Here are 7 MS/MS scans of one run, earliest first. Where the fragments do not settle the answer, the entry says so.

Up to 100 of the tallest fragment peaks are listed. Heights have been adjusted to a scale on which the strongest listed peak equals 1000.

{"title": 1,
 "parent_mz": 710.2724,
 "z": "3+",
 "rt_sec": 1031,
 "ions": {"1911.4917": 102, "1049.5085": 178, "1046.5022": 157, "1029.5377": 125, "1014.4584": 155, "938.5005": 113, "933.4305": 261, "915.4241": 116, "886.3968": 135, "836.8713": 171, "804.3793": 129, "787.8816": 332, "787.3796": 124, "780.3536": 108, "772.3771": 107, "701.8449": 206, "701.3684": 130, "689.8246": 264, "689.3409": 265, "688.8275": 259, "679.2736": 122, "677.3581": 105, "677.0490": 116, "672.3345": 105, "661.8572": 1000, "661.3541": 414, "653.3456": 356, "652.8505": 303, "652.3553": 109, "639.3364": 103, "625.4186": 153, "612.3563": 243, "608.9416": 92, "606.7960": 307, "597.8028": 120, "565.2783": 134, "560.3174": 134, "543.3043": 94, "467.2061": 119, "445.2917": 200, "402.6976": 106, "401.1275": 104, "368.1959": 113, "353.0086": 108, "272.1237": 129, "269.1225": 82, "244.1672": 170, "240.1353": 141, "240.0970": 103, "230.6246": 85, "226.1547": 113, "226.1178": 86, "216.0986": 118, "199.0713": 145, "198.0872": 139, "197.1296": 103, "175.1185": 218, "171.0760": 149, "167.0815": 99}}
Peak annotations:
175.1185	y1
445.2917	y4
560.3174	y5
804.3793	y7
402.6976	y7^2
933.4305	y8
1046.5022	y9
672.3345	y6-17
915.4241	y8-18
565.2783	y10-18^2
199.0713	b2-98
401.1275	b4-98
Suggested sequence: ES(ph)SDS(ph)TNTTIEDEDAKAR [20%]; ESS(ph)DS(ph)TNTTIEDEDAKAR [15%]; ES(ph)SDST(ph)NTTIEDEDAKAR [10%]; ESSDS(ph)T(ph)NTTIEDEDAKAR [5%]
The doubt is over which residue is modified.

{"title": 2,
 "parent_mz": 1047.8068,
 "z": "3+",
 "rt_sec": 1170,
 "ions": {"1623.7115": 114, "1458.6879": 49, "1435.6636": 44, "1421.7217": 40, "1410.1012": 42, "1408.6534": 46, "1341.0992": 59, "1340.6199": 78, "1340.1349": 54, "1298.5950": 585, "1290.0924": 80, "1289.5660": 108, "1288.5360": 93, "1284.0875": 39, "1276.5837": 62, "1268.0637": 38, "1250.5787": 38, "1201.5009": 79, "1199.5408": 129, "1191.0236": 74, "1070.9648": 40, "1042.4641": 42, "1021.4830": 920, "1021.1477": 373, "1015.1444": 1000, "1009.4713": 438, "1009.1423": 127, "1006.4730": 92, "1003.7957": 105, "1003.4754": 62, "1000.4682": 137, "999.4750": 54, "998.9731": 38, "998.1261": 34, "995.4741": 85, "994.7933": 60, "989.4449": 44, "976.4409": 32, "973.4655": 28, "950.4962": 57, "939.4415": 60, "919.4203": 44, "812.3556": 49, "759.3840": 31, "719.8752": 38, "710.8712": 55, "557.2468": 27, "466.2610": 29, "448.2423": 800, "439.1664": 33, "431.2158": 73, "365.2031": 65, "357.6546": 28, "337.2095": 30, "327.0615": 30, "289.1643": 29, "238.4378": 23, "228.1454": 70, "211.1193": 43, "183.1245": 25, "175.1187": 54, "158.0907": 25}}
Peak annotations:
175.1187	y1
289.1643	y3
1201.5009	y19
1288.5360	y20
1623.7115	y23
812.3556	y23^2
1199.5408	y30^2
1298.5950	y32^2
228.1454	b2
365.2031	b3
999.4750	b18^2
158.0907	y1-17
557.2468	y8-17
1191.0236	y30-17^2
1289.5660	y32-18^2
1290.0924	y32-17^2
1340.1349	y33-98^2
1408.6534	y34-98^2
211.1193	b2-17
448.2423	b4-98
710.8712	b13-98^2
759.3840	b14-98^2
337.2095	a3
1015.1444	precursor-98^3
Suggested sequence: RAHT(ph)PTPGIYMGRPTHSGGGGGGGGGGGGGGGGGGR [65%]; RAHTPT(ph)PGIYMGRPTHSGGGGGGGGGGGGGGGGGGR [25%]
The doubt is over which residue is modified.
Source protein: Transformer-2 protein homolog alpha (Tra2a, E9QP00) | Position in protein: 197-232 | Protein's organism: Mus musculus

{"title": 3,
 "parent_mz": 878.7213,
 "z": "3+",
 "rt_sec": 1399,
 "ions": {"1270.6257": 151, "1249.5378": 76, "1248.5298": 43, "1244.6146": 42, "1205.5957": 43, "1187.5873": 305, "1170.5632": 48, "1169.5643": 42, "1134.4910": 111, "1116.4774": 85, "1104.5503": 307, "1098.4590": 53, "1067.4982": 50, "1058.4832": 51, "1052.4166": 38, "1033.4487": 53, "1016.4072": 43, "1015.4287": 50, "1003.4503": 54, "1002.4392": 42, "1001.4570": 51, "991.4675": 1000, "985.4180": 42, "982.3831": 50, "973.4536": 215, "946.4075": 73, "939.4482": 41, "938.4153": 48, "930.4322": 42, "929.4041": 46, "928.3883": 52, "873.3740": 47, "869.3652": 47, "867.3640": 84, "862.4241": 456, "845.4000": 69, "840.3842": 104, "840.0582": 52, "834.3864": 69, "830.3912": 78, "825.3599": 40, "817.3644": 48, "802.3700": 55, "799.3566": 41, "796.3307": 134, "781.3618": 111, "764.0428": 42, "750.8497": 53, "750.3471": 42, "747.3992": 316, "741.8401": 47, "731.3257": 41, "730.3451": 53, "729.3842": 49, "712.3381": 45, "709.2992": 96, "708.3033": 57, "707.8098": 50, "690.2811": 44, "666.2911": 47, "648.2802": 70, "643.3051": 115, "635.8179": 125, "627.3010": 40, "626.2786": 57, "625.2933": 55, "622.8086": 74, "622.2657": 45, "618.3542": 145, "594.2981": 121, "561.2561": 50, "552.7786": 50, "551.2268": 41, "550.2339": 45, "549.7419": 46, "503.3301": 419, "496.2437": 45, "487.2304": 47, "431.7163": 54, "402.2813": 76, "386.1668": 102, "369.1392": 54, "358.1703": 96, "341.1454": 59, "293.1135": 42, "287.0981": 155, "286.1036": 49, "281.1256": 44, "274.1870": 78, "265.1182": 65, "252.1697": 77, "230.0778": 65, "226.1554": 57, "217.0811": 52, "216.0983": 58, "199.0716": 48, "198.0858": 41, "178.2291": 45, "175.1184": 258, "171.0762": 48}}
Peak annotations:
175.1184	y1
274.1870	y2
402.2813	y3
503.3301	y4
252.1697	y4^2
618.3542	y5
747.3992	y6
862.4241	y7
431.7163	y7^2
991.4675	y8
496.2437	y8^2
1104.5503	y9
552.7786	y9^2
230.0778	b2
287.0981	b3
386.1668	b4
643.3051	b6
817.3644	b8
946.4075	b9
1033.4487	b10
1134.4910	b11
1248.5298	b12
729.3842	y6-18
845.4000	y7-17
973.4536	y8-18
487.2304	y8-18^2
1187.5873	y10-98
594.2981	y10-98^2
369.1392	b4-17
625.2933	b6-18
626.2786	b6-17
799.3566	b8-18
1015.4287	b10-18
1016.4072	b10-17
1116.4774	b11-18
666.2911	b13-18^2
358.1703	a4
198.0858	int(TN-18)
199.0716	int(ES-18)
216.0983	int(TN)
217.0811	int(ES)
Suggested sequence: NDGVKESSESTNTT(ph)IEDEDTKVR [50%]; NDGVKESSESTNT(ph)TIEDEDTKVR [40%]; NDGVKESSEST(ph)NTTIEDEDTKVR [5%]
The doubt is over which residue is modified.
Source protein: Calcium/calmodulin-dependent protein kinase type II subunit alpha (Camk2a, P11798) | Position in protein: 324-346 | Protein's organism: Mus musculus

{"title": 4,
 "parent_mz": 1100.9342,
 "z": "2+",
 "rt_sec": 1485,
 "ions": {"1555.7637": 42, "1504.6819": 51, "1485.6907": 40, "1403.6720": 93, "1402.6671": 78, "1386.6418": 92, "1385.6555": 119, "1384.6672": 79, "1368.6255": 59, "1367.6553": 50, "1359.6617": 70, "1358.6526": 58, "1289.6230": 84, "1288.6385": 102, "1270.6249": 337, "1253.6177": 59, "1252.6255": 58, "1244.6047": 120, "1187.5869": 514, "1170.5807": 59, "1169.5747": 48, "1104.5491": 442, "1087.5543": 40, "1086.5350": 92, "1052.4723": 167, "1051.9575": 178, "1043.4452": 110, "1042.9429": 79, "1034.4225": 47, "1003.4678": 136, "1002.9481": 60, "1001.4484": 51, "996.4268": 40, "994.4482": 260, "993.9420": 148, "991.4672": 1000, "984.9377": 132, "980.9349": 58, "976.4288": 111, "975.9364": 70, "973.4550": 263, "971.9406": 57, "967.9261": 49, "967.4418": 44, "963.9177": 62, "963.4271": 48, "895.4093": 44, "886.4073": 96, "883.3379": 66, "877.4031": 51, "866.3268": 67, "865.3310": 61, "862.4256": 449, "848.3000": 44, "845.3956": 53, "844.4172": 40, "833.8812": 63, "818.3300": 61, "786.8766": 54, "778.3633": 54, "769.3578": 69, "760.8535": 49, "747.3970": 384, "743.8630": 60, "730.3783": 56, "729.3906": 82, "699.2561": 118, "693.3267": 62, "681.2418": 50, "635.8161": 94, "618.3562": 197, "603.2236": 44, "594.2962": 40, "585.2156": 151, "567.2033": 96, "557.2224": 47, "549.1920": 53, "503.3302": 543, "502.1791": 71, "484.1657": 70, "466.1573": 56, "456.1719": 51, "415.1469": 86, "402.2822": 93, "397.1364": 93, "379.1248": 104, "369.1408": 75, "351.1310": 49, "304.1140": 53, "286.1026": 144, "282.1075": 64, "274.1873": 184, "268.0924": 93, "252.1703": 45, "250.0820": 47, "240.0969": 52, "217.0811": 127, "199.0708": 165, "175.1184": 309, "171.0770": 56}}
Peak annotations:
175.1184	y1
274.1873	y2
402.2822	y3
503.3302	y4
618.3562	y5
747.3970	y6
862.4256	y7
991.4672	y8
1104.5491	y9
217.0811	b2
304.1140	b3
729.3906	y6-18
730.3783	y6-17
844.4172	y7-18
845.3956	y7-17
973.4550	y8-18
1086.5350	y9-18
1187.5869	y10-98
594.2962	y10-98^2
1288.6385	y11-98
1402.6671	y12-98
199.0708	b2-18
286.1026	b3-18
415.1469	b4-18
502.1791	b5-98
603.2236	b6-98
1403.6720	y12-98+i
Suggested sequence: ESSES(ph)TNTT(ph)IEDEDTKVR [50%]; ESSEST(ph)NTT(ph)IEDEDTKVR [40%]
The doubt is over which residue is modified.
Source protein: Calcium/calmodulin-dependent protein kinase type II subunit alpha (Camk2a, P11798) | Position in protein: 329-346 | Protein's organism: Mus musculus

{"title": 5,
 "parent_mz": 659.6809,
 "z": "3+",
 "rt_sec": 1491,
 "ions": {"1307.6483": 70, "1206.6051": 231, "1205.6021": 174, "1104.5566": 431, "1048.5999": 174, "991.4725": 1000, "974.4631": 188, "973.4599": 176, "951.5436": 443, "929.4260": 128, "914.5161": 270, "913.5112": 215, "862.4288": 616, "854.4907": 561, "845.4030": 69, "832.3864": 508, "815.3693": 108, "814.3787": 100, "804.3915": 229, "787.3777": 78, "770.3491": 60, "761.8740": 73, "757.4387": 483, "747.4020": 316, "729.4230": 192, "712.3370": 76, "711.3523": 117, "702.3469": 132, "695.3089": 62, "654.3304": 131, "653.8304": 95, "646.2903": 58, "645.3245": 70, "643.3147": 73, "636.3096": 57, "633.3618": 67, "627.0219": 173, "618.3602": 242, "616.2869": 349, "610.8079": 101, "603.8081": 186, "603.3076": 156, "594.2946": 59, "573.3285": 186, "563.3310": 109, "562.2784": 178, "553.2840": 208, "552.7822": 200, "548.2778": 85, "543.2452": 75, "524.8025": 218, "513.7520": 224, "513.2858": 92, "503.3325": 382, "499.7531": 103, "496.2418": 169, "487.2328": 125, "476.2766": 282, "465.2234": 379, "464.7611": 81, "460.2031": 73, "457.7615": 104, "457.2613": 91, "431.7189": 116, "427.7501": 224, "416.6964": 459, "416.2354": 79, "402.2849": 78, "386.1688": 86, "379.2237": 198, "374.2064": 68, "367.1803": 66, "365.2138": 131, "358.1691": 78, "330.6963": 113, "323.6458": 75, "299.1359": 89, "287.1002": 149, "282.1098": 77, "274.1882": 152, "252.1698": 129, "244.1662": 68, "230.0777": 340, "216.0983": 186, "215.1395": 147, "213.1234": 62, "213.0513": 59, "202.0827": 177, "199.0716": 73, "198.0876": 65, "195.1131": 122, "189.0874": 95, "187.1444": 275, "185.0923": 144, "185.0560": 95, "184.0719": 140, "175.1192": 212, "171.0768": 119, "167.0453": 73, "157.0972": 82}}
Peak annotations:
175.1192	y1
563.3310	y5
330.6963	y6^2
757.4387	y7
379.2237	y7^2
854.4907	y8
427.7501	y8^2
951.5436	y9
476.2766	y9^2
1048.5999	y10
524.8025	y10^2
573.3285	y11^2
832.3864	b7
416.6964	b7^2
465.2234	b8^2
513.7520	b9^2
562.2784	b10^2
610.8079	b11^2
646.2903	b5-18
323.6458	b5-18^2
814.3787	b7-18
416.2354	b8-98^2
464.7611	b9-98^2
513.2858	b10-98^2
804.3915	a7
627.0219	precursor-98^3
Suggested sequence: RRS(ph)PSPAPPPPPPPPPPR [50%]; RRSPS(ph)PAPPPPPPPPPPR [40%]
The doubt is over which residue is modified.
Source protein: Serine/arginine repetitive matrix protein 1 (Srrm1, Q52KI8) | Position in protein: 570-587 | Protein's organism: Mus musculus

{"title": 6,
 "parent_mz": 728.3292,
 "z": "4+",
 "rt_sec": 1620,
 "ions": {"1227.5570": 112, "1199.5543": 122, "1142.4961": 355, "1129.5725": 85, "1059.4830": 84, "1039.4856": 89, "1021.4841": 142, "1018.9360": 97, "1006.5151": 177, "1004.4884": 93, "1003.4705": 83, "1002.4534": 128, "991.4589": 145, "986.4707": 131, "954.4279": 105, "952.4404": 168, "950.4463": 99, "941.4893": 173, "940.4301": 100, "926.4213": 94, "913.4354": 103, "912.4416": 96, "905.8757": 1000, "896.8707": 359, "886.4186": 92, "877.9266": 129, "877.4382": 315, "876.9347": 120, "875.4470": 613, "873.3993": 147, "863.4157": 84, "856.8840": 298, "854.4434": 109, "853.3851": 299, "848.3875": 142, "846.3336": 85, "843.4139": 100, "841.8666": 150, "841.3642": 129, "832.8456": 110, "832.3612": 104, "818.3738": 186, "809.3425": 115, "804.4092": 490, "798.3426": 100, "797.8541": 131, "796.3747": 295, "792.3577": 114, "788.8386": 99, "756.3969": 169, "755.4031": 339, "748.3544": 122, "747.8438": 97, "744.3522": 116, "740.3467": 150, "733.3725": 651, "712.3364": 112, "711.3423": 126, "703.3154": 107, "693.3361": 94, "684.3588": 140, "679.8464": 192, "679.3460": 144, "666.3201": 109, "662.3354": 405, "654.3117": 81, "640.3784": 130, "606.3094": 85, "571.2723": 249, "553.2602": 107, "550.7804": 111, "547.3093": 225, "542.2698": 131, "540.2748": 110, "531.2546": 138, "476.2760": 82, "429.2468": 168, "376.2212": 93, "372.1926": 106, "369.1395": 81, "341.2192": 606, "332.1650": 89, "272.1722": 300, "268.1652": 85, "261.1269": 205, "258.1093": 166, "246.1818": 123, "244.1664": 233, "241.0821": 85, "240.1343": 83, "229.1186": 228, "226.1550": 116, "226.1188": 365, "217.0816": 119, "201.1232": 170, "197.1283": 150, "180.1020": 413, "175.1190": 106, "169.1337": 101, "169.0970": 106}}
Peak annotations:
246.1818	y2
476.2760	y4
547.3093	y5
662.3354	y6
733.3725	y7
804.4092	y8
875.4470	y9
550.7804	y11^2
926.4213	y17^2
744.3522	b8
873.3993	b9
905.8757	b17^2
986.4707	y10-17
542.2698	y11-17^2
877.4382	y17-98^2
1142.4961	b12-98
788.8386	b15-18^2
792.3577	b16-98^2
832.8456	b16-17^2
856.8840	b17-98^2
896.8707	b17-18^2
258.1093	int(AEG)
571.2723	int(PKESE)
Suggested sequence: KAEGAGTEEEGT(ph)PKESEPQAAADATEVK [85%]; KAEGAGTEEEGTPKES(ph)EPQAAADATEVK [15%]
The doubt is over which residue is modified.
Calculated mass: 2909.2815 Da | Source protein: Brain acid soluble protein 1 (Basp1, Q91XV3) | Position in protein: 25-52 | Protein's organism: Mus musculus

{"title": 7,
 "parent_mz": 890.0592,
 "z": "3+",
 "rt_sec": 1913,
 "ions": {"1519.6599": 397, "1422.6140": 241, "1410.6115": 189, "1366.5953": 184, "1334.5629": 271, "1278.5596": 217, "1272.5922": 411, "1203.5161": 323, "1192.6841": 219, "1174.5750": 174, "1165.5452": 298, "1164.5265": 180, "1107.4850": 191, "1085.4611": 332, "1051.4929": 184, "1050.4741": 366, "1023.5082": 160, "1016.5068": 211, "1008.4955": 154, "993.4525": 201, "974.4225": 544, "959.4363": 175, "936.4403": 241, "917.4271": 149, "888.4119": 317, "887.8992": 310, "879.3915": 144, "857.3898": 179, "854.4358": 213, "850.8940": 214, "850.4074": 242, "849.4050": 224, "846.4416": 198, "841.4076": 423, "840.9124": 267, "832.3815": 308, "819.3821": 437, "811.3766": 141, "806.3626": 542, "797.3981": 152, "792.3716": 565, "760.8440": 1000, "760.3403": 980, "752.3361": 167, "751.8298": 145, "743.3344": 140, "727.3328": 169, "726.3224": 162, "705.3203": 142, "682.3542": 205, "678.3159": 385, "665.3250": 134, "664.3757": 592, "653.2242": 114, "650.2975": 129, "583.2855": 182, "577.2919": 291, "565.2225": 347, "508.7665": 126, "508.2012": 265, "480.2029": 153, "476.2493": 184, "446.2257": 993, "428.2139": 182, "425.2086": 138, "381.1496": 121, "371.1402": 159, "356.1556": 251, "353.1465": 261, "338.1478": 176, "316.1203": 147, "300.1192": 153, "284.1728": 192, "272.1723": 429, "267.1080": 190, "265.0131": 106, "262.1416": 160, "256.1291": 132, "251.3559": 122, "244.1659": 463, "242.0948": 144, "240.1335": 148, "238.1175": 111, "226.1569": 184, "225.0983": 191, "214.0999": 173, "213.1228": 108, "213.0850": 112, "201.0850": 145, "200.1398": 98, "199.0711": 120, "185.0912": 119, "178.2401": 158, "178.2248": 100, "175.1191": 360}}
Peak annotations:
175.1191	y1
476.2493	y4
577.2919	y5
792.3716	y7
849.4050	y8
425.2086	y8^2
936.4403	y9
993.4525	y10
1050.4741	y11
1107.4850	y12
1164.5265	y13
1278.5596	y15
1422.6140	y17
1519.6599	y18
760.3403	y18^2
887.8992	y21^2
1051.4929	y24^2
832.3815	y8-17
1203.5161	y14-18
751.8298	y18-17^2
879.3915	y21-17^2
356.1556	b4-98
583.2855	b6-98
682.3542	b7-98
857.3898	precursor-98^3
238.1175	int(PGT-18)
256.1291	int(PGT)
752.3361	y18-17^2+i
760.8440	y18^2+i
850.4074	y8+i
Suggested sequence: S(ph)TGQLNVNPGTPGSGGGGGGSGNTTTAER [65%]; ST(ph)GQLNVNPGTPGSGGGGGGSGNTTTAER [35%]
The doubt is over which residue is modified.
Source protein: Protein furry homolog (Fry, E9Q8I9) | Position in protein: 1955-1983 | Protein's organism: Mus musculus

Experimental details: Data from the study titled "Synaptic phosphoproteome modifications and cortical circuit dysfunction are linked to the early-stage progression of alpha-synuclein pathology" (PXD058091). Organism(s): Mus musculus. Sample details: strain: C57; material: sensorimotor cortex homogenate; treatment: monomeric alpha-synuclein (control); time: 3 months post-injection; extract: phosphopeptide enrichment (PolyMAC). The protease used was trypsin. Acquired on Orbitrap Fusion Lumos with HCD.